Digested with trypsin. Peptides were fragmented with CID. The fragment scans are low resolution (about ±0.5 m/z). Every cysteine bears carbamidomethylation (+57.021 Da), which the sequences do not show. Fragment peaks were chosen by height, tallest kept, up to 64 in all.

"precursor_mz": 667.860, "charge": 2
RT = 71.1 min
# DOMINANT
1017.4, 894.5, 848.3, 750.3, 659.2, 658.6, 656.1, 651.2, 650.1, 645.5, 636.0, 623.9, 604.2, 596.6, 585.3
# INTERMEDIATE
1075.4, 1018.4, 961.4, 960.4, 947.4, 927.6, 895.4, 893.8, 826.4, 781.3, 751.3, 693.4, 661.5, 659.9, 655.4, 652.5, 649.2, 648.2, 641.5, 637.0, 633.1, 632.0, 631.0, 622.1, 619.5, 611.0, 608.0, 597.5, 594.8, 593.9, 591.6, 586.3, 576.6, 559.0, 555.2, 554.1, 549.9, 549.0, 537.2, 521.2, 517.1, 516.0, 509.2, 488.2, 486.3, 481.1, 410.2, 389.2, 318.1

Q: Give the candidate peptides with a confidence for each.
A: {"M[Oxidation]GLGPIGAIYQAK": "firm"}

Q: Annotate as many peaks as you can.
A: y7 at 750.3, y10 at 1017.4, prec-18^2+ at 658.6, b6 at 585.3, y9 at 960.4, y4 at 509.2, y10 13C at 1018.4, y7 13C at 751.3, b3 at 318.1, y6 at 693.4, b6 13C at 586.3, y9 13C at 961.4, b9 at 826.4